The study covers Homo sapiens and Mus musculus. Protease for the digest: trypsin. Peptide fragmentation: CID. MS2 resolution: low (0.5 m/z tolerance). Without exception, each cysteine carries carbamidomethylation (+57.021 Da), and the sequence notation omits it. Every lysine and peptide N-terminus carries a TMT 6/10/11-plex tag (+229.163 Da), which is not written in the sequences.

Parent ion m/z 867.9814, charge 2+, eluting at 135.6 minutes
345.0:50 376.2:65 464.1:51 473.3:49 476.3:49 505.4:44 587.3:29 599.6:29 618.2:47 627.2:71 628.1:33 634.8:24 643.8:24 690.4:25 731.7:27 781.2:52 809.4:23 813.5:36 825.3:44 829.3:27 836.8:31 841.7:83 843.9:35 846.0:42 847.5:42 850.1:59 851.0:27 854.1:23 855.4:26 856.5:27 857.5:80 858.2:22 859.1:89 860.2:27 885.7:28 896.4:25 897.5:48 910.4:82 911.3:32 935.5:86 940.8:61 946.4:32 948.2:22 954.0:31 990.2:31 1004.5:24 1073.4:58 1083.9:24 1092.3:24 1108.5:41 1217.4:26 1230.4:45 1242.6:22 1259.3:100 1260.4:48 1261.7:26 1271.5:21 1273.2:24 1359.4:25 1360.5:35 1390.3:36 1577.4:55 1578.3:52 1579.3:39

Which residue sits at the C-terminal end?
K, that is, lysine.

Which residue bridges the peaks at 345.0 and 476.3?
It works out to 131.3, which fits methionine (M) (residue mass 131.0).

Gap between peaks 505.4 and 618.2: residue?
Gap 112.8: leucine or isoleucine (L/I), residue mass 113.1.

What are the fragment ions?
* 376.2 = y1 +K
* 505.4 = y2 +E
* 618.2 = y3 +L
* 990.2 = y6 +QML
* 1259.3 = y9 +PAT
* 345.0 = b1 +D
* 476.3 = b2 +M
* 1004.5 = b7
* 1230.4 = b9 +LL
* 1359.4 = b10 +E
* 1242.6 = y9-NH3
* 855.4 = b6-H2O
* 859.1 = precursor-H2O++
* 1260.4 = y9 iso1

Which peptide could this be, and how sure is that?
DMPATQMLLEK
Reliability: 99%
Other possibilities: none

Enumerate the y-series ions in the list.
y1, y2, y3, y6 and y9.

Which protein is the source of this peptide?
STE20-related kinase adapter protein alpha (STRADA, Q7RTN6, Homo sapiens), residues 281 to 291; number of other genes with the same peptide: 1.

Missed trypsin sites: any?
Count: 0.

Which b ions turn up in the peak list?
b1, b2, b7, b9 and b10.